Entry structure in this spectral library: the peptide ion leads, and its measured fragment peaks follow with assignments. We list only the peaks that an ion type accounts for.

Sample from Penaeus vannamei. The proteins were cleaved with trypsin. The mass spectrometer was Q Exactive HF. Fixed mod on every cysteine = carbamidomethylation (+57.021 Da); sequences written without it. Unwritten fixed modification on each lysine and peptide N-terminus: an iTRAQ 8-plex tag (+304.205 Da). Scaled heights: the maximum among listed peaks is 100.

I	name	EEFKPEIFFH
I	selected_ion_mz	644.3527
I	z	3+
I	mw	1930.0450
102.055, 9.3 = immonium E; 110.071, 56.7 = immonium H; 156.077, 100.0 = y1; 285.133, 7.1 = y2-H2O
303.145, 22.0 = y2; 434.249, 10.0 = b1; 571.834, 25.8 = b4++; 684.882, 33.1 = b6++
741.425, 14.1 = b7++; 814.961, 14.9 = b8++
//
Probability: 99%

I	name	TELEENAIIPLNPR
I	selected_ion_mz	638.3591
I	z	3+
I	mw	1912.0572
112.087, 18.2 = immonium R-NH3; 158.093, 9.4 = y1-NH3; 175.119, 100.0 = y1; 535.300, 9.0 = b2
596.353, 43.0 = y5; 648.382, 9.6 = b3; 709.434, 17.7 = y6; 777.429, 7.8 = b4
822.519, 10.8 = y7; 906.463, 9.9 = b5; 1020.526, 8.2 = b6; 1091.548, 9.5 = b7
//
Probability: 99%